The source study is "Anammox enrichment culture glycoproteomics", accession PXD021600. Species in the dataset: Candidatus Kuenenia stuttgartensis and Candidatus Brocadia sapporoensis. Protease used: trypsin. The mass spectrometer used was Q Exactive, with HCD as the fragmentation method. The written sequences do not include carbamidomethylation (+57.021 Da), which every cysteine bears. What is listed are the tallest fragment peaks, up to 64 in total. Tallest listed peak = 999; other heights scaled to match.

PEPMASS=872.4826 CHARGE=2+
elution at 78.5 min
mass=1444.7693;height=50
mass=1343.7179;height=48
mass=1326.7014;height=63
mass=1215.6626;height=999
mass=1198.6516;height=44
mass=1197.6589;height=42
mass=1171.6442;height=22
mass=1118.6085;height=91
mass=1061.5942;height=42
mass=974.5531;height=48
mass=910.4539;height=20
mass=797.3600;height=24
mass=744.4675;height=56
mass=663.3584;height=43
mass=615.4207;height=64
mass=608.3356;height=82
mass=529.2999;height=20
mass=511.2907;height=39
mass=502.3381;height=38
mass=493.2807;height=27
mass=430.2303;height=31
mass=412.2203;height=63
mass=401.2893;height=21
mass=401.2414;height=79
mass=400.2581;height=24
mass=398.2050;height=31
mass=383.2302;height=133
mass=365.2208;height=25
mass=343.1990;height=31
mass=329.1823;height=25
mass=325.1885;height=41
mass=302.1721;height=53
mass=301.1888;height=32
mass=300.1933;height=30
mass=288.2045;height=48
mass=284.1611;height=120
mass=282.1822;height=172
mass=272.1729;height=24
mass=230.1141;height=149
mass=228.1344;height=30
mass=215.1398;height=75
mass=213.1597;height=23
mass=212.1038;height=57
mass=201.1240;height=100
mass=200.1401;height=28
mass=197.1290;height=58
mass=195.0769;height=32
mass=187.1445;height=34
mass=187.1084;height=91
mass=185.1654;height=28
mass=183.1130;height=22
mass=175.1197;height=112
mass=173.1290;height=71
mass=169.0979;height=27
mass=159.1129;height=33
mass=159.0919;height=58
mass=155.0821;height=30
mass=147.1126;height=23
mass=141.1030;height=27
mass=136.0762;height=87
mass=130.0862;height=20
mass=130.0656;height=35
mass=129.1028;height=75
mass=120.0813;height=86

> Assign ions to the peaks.
175.12 is y1 | 288.20 is y2 | 401.29 is y3 | 502.34 is y4 | 615.42 is y5 | 744.47 is y6 | 974.55 is y8 | 1061.59 is y9 | 1118.61 is y10 | 1215.66 is y11 | 608.34 is y11^2 | 1343.72 is y12 | 1444.77 is y13 | 187.11 is b2 | 300.19 is b3 | 401.24 is b4 | 529.30 is b5 | 1197.66 is y11-H2O | 1326.70 is y12-NH3 | 663.36 is y12-H2O^2 | 169.10 is b2-H2O | 282.18 is b3-H2O | 383.23 is b4-H2O | 511.29 is b5-H2O | 159.11 is a2 | 155.08 is int PG | 173.13 is int SL-CO | 183.11 is int SL-H2O | 187.14 is int LT-CO | 197.13 is int LT-H2O | 201.12 is int SL | 212.10 is int TQ-H2O | 215.14 is int LT | 230.11 is int TQ | 284.16 is int SLT-H2O | 302.17 is int SLT | 325.19 is int LTQ-H2O | 343.20 is int LTQ | 430.23 is int SLTQ

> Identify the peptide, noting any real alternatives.
1. VSLTQPGSTEELTILR - 0.99